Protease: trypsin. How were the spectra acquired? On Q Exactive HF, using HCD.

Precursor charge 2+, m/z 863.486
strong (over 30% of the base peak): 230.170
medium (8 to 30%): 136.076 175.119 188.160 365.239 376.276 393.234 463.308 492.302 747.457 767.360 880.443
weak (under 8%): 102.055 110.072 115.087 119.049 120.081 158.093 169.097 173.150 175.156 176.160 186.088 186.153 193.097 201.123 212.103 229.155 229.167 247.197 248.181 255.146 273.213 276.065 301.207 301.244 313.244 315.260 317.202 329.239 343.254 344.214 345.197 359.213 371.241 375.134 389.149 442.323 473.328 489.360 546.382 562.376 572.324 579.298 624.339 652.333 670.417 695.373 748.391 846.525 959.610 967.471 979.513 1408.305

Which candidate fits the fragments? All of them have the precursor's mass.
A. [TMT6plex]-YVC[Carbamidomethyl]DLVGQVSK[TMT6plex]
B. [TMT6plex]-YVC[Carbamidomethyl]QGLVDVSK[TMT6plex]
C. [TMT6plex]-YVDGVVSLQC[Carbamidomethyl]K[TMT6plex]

A, which is [TMT6plex]-YVC[Carbamidomethyl]DLVGQVSK[TMT6plex].

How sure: 99%
Peaks accounted for: {"y_1": 376.276, "y_2": 463.308, "y_3": 562.376, "y_5": 747.457, "y_6": 846.525, "y_7": 959.610, "b_1": 393.234, "b_2": 492.302, "b_3": 652.333, "b_4": 767.360, "b_5": 880.443, "b_6": 979.513, "a_1": 365.239, "a_3": 624.339, "internal VC[Carbamidomethyl]D": 375.134, "internal C[Carbamidomethyl]DL": 389.149, "immonium Y": 136.076, "cleaved tag": 230.170}